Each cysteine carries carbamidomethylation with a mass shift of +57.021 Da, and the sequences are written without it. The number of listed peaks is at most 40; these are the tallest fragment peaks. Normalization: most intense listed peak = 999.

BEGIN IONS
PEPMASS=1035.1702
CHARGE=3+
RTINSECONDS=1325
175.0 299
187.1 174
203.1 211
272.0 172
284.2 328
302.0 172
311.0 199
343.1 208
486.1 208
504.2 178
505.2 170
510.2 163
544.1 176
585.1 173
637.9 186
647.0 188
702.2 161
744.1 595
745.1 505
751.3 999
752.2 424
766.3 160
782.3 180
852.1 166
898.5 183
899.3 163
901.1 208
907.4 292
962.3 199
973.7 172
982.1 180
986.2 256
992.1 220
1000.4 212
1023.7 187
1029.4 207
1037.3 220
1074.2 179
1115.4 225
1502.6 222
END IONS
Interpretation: MASVDVGSNNQVTVTVPNSESSGVPHTVYK
Assignment confidence: fairly confident
Modifications: none; Chemical formula: C131H211N37O48S; Calculated monoisotopic mass: 3102.4928 Da; Cleavages seen: 10 of 29; Source protein: Ell-associated factor Eaf (Eaf, Q7JRJ1); Residues: 55-84; Taxon: Drosophila melanogaster; Observed mass: 3102.489 Da; Order taken from the database: M1-A2, S3-D5, G7-T13, V14-V16, P17-N18, S19-E20, S21-V24, T27-K30
Assignments:
203.1 b2
272.0 b3-H2O
302.0 b6++
486.1 b5-H2O
504.2 b5
510.2 y4
585.1 b6-H2O
647.0 y5
744.1 y6
751.3 y14++
898.5 b18-H2O++
901.1 y17++
907.4 b18++
1074.2 y10

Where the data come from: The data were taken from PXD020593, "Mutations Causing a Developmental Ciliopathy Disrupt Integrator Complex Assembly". The study covers Drosophila melanogaster and Homo sapiens. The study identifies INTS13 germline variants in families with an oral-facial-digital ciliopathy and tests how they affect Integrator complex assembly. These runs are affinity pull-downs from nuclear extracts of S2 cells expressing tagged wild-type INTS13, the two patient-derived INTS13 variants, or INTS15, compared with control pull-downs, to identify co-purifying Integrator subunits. Nuclear extracts, anti-FLAG agarose immunoprecipitation, S-Trap digestion with trypsin; nanoLC-MS/MS on C18 PepMap column, Orbitrap Fusion, positive mode top-speed DDA with ion-trap CID MS/MS, label free. Sample details: strain: S2. Digested with trypsin. The experiment used Orbitrap Fusion as its mass spectrometer. Expect fragment mass errors of up to 0.5 m/z.